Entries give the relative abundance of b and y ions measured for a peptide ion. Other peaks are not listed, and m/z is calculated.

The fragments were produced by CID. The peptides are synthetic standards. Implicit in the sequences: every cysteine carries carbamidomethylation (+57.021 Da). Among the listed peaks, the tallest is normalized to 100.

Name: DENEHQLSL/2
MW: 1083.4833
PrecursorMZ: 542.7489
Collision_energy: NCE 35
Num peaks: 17
219.13 41 y2
245.08 7 b2
332.22 3 y3
359.12 2 b3
420.71 4 y7++
433.69 7 b7++
460.28 7 y4
477.20 100 b8++
485.24 2 y8++
488.16 3 b4
597.34 5 y5
625.22 4 b5
726.38 2 y6
753.28 5 b6
840.42 14 y7
866.36 96 b7
953.40 28 b8

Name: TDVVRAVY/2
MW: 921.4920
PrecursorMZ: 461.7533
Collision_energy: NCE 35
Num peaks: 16
182.08 53 y1
217.08 21 b2
281.15 4 y2
316.15 16 b3
321.68 3 b6++
352.19 2 y3
353.72 6 y6++
371.22 36 b7++
415.22 7 b4
508.29 15 y4
571.32 5 b5
607.36 36 y5
642.36 12 b6
706.42 42 y6
741.43 100 b7
821.45 1 y7

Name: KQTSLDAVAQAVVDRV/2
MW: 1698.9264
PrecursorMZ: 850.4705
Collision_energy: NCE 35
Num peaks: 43
257.16 4 b2
274.19 15 y2
358.21 6 b3
389.21 16 y3
422.23 3 b8++
429.25 2 y8++
445.24 3 b4
457.75 3 b9++
478.78 3 y9++
488.28 42 y4
514.30 3 y10++
521.78 4 b10++
557.30 5 b11++
558.32 15 b5
571.81 4 y11++
587.35 32 y5
606.83 3 b12++
628.35 5 y12++
656.37 13 b13++
658.39 35 y6
671.87 12 y13++
673.35 57 b6
713.88 9 b14++
722.39 11 y14++
744.39 20 b7
786.45 62 y7
791.93 72 b15++
843.46 17 b8
857.48 68 y8
914.49 21 b9
956.55 38 y9
1027.59 100 y10
1042.55 13 b10
1113.59 10 b11
1142.62 61 y11
1212.66 19 b12
1255.70 14 y12
1311.73 12 b13
1342.73 26 y13
1426.75 26 b14
1443.78 42 y14
1571.84 5 y15
1582.85 2 b15

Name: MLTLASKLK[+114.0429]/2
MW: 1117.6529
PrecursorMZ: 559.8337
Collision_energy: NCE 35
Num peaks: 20
245.13 21 b2
261.16 45 y1
346.18 21 b3
373.22 1 b7++
374.24 27 y2
387.25 3 y6++
429.76 5 b8++
437.77 35 y7++
459.26 16 b4
494.31 13 y8++
502.33 79 y3
530.30 38 b5
589.37 94 y4
617.33 10 b6
660.40 100 y5
745.43 19 b7
773.49 29 y6
858.51 50 b8
874.54 60 y7
987.62 2 y8

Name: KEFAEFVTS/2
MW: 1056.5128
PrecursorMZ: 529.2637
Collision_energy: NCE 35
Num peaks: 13
207.10 27 y2
306.17 4 y3
405.21 4 b3
426.22 9 b7++
453.23 30 y4
476.74 100 b8++
582.28 4 y5
605.29 45 b5
653.31 2 y6
752.36 13 b6
800.38 2 y7
851.43 73 b7
952.48 26 b8

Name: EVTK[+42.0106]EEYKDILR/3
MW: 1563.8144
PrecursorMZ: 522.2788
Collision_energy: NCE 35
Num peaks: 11
201.15 1 y3++
229.12 1 b2
288.20 7 y2
322.71 7 y5++
401.29 4 y3
404.24 12 y6++
468.76 19 y7++
516.31 9 y4
533.28 100 y8++
618.34 43 y9++
668.86 44 y10++

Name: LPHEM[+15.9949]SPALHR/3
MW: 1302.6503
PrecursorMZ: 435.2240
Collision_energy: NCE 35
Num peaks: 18
175.12 15 y1
211.14 15 b2
297.18 62 y5++
312.18 46 y2
340.70 23 y6++
348.20 8 b3
356.16 15 b6++
404.69 15 b7++
414.21 92 y7++
425.26 77 y3
478.73 23 y8++
496.30 31 y4
496.75 8 b9++
547.26 100 y9++
565.28 8 b10++
593.35 31 y5
595.79 69 y10++
711.31 23 b6

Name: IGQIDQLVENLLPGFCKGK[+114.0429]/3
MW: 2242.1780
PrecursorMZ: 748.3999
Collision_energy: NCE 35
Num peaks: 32
261.16 3 y1
299.17 3 b3
318.18 2 y2
412.26 3 b4
446.27 3 y3
454.23 84 y7++
510.77 8 y8++
527.28 4 b5
567.31 3 y9++
606.30 6 y4
624.33 2 y10++
655.34 6 b6
688.85 7 y11++
738.39 6 y12++
753.37 3 y5
768.43 6 b7
794.93 3 y13++
810.39 8 y6
858.96 6 y14++
867.49 10 b8
907.45 100 y7
916.47 11 y15++
963.51 2 b17++
973.01 14 y16++
992.02 4 b18++
996.54 4 b9
1020.53 6 y8
1037.04 1 y17++
1065.55 7 y18++
1110.58 14 b10
1223.66 18 b11
1336.75 11 b12

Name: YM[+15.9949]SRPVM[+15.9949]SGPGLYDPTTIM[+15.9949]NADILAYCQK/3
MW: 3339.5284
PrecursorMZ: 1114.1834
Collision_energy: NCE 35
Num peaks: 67
326.15 2 b5++
398.14 3 b3
435.20 19 y3
448.24 3 y7++
492.72 2 b8++
505.75 2 y8++
521.23 1 b9++
541.27 2 y9++
554.24 7 b4
569.75 3 b10++
598.27 39 y4
651.29 1 b5
654.81 21 b12++
669.30 42 y5
671.81 8 y11++
728.35 6 y12++
736.34 8 b13++
750.36 8 b6
778.88 8 y13++
782.39 39 y6
793.85 26 b14++
829.40 2 y14++
842.38 5 b15++
877.93 100 y15++
892.90 6 b16++
895.47 17 y7
897.40 10 b7
935.44 25 y16++
943.43 17 b17++
984.43 7 b8
999.97 14 b18++
1010.50 35 y8
1016.97 7 y17++
1041.45 24 b9
1073.49 22 b19++
1081.53 27 y9
1130.51 6 b20++
1138.50 2 b10
1150.55 13 y20++
1166.03 21 b21++
1179.06 5 y21++
1195.52 31 b11
1222.58 3 y22++
1223.54 18 b22++
1280.08 13 b23++
1296.09 2 y23++
1308.61 12 b12
1336.62 30 b24++
1342.61 37 y11
1345.63 7 y24++
1372.14 8 b25++
1394.16 3 y25++
1453.67 21 b26++
1455.70 16 y12
1471.67 24 b13
1515.72 2 y27++
1533.69 4 b27++
1556.74 10 y13
1586.70 49 b14
1589.24 18 y28++
1597.72 3 b28++
1657.79 3 y14
1754.85 17 y15
1784.80 4 b16
1869.87 9 y16
1885.85 1 b17
1998.93 3 b18